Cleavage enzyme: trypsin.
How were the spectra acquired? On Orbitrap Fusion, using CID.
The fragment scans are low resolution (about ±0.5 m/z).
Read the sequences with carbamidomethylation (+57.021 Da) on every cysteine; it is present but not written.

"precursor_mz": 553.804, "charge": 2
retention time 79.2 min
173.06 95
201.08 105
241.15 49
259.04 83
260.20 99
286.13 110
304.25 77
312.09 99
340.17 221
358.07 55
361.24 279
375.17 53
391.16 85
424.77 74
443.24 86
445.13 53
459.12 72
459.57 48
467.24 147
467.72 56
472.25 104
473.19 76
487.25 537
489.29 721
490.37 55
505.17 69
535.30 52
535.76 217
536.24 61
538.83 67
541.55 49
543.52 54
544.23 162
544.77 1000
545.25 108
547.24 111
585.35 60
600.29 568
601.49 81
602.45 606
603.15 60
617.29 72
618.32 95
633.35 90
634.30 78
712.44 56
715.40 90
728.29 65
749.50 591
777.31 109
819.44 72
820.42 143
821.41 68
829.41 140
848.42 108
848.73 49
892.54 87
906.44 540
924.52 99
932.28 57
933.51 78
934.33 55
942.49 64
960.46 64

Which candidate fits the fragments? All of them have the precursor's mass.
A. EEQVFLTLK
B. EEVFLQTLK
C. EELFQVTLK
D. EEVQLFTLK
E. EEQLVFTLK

Answer: B (EEVFLQTLK).

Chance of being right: 99%
Peak annotations: 241.15: b2-18 | 259.04: b2 | 260.20: y2 | 340.17: b3-18 | 358.07: b3 | 361.24: y3 | 424.77: y7(2+) | 472.25: y4-17 | 487.25: b4-18 | 489.29: y4 | 490.37: y4 isotope | 505.17: b4 | 544.77: p-18(2+) | 585.35: y5-17 | 600.29: b5-18 | 601.49: b5-18 isotope | 602.45: y5 | 618.32: b5 | 728.29: b6-18 | 749.50: y6 | 819.44: a7 | 829.41: b7-18 | 848.42: y7 | 942.49: b8-18 | 960.46: b8